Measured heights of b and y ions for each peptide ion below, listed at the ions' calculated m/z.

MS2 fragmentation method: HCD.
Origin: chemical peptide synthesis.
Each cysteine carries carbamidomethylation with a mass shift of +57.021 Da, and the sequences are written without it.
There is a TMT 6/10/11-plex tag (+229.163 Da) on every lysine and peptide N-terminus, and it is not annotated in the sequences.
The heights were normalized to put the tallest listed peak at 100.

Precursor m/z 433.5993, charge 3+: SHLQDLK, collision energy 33
227.634	20	b2++
245.184	3	y2++
284.176	10	b3++
317.202	11	b1+
348.206	22	b4++
376.276	54	y1+
405.719	36	b5++
454.261	100	b2+
489.360	41	y2+
567.345	29	b3+
604.387	52	y3+
732.445	14	y4+
810.431	5	b5+

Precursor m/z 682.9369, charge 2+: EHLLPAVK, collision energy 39
359.213	61	b1+
376.276	49	y1+
475.344	16	y2+
496.272	58	b2+
546.381	7	y3+
609.356	61	b3+
643.434	100	y4+
722.440	35	b4+
756.518	21	y5+
819.493	1	b5+
869.602	6	y6+
890.530	4	b6+
989.598	1	b7+
1006.661	3	y7+

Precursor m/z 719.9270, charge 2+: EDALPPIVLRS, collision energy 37
262.151	3	y2+
359.213	13	b1+
375.235	3	y3+
474.240	51	b2+
545.277	46	b3+
658.361	100	b4+
667.406	12	b10++
684.440	6	y6+
755.414	5	b5+
781.493	52	y7+
894.577	9	y8+
965.614	40	y9+
1064.619	6	b8+
1080.641	13	y10+
1177.703	3	b9+

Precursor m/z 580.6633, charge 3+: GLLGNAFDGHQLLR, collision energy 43
175.119	52	y1+
287.192	26	b1+
288.203	16	y2+
333.706	16	y5++
362.217	7	y6++
400.276	95	b2+
401.287	37	y3+
419.730	5	y7++
493.264	3	y8++
513.360	60	b3+
529.346	46	y4+
570.381	75	b4+
606.322	2	b10++
666.405	12	y5+
670.351	2	b11++
684.424	100	b5+
723.426	54	y6+
755.461	26	b6+
838.453	32	y7+
902.530	2	b7+
985.521	10	y8+
1017.557	6	b8+
1056.558	2	y9+
1074.578	5	b9+
1227.623	2	y11+

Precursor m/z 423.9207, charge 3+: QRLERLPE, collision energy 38
148.060	2	y1+
245.113	100	y2+
257.669	20	b2++
314.211	7	b3++
358.229	18	b1+
378.732	32	b4++
456.782	18	b5++
514.298	18	y4+
643.341	21	y5+
756.425	21	y6+

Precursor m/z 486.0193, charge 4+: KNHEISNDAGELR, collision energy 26
175.119	7	y1+
273.156	4	y5++
280.181	3	b3+++
288.203	18	y2+
323.196	38	b4+++
360.890	20	b5+++
389.901	17	b6+++
417.246	7	y3+
419.769	18	b3++
427.915	9	b7+++
431.207	3	y8++
466.258	100	b8+++
474.267	74	y4+
484.290	73	b4++
489.937	13	b9+++
540.832	23	b5++
545.304	26	y5+
584.348	11	b6++
641.369	10	b7++
660.331	18	y6+
698.883	42	b8++
774.374	8	y7+
861.406	14	y8+

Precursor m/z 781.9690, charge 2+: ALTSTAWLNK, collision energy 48
301.207	100	b1+
376.276	20	y1+
414.291	44	b2+
490.319	16	y2+
515.339	26	b3+
602.371	22	b4+
603.403	11	y3+
703.419	20	b5+
774.456	12	b6+
789.482	3	y4+
860.519	2	y5+
960.535	1	b7+
961.567	2	y6+

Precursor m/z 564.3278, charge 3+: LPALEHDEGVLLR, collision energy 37
175.119	35	y1+
288.203	6	y2+
343.254	70	b1+
401.287	11	y3+
440.307	6	b2+
445.768	23	b6++
469.756	56	y8++
500.355	6	y4+
503.282	36	b7++
511.344	81	b3+
534.278	3	y9++
557.377	48	y5+
567.803	13	b8++
590.820	4	y10++
596.314	34	b9++
624.428	61	b4+
626.338	2	y11++
645.848	12	b10++
674.865	16	y12++
686.420	67	y6+
702.390	2	b11++
753.471	87	b5+
801.446	100	y7+
938.505	29	y8+
1067.548	10	y9+
1180.632	2	y10+
1251.669	1	y11+
1348.722	1	y12+

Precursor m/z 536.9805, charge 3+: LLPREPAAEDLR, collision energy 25
175.119	2	y1+
288.203	61	y2+
355.250	2	b4++
386.203	1	y7++
419.771	4	b5++
456.338	1	b2+
603.856	2	b9++
661.369	100	b10++
717.911	2	b11++
771.400	3	y7+

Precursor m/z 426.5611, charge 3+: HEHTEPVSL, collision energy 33
110.071	13	imm H
132.102	58	y1+
219.134	60	y2+
317.169	30	b3++
367.229	10	b1+
367.693	31	b4++
432.214	100	b5++
480.740	76	b6++
496.272	23	b2+
530.275	12	b7++
573.791	3	b8++
633.331	26	b3+
734.378	9	b4+
863.421	36	b5+

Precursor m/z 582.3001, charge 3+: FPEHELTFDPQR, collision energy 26
175.119	16	y1+
370.700	43	b4++
377.239	2	b1+
400.230	74	y3+
435.221	97	b5++
491.763	42	b6++
515.257	9	y4+
542.287	22	b7++
571.783	2	y9++
603.334	26	b3+
615.821	3	b8++
662.326	23	y5+
673.335	100	b9++
740.393	7	b4+
763.373	39	y6+
785.891	5	b11++
869.435	2	b5+
876.457	33	y7+
1005.500	17	y8+